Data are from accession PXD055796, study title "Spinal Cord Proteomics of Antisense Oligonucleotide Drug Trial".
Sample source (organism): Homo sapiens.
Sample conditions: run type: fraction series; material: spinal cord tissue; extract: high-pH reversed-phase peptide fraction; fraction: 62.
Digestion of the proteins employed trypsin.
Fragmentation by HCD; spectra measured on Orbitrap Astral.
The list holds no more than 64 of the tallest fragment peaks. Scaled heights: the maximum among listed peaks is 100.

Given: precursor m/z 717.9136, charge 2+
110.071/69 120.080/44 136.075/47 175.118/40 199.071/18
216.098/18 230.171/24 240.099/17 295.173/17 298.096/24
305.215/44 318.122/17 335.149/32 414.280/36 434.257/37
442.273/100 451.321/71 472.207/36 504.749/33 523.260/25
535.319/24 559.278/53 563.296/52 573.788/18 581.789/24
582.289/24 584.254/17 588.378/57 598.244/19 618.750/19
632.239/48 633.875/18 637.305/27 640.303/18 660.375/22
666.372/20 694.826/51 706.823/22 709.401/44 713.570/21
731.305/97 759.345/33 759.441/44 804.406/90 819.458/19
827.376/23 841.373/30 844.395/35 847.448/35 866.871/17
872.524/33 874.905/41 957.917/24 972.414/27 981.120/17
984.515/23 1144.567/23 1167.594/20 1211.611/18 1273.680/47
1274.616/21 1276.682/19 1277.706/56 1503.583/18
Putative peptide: [TMTpro]-EELGNHK[TMTpro] (prob. 95%)
Chemical formula: C50[13C]14H105N13[15N]4O19
Monoisotopic mass: 1433.8124 Da
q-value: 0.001
Taxon: Homo sapiens
Order taken from the database: G4-N5
Fragment assignments: 110.071 (immonium H); 305.215 (intact tag); 434.257 (b(1)); 451.321 (y(1)); 563.296 (b(2)); 588.378 (y(2)); 709.401 (precursor-NH3++); 759.441 (y(4)); 819.458 (a(5)); 847.448 (b(5)); 872.524 (y(5)); 984.515 (b(6))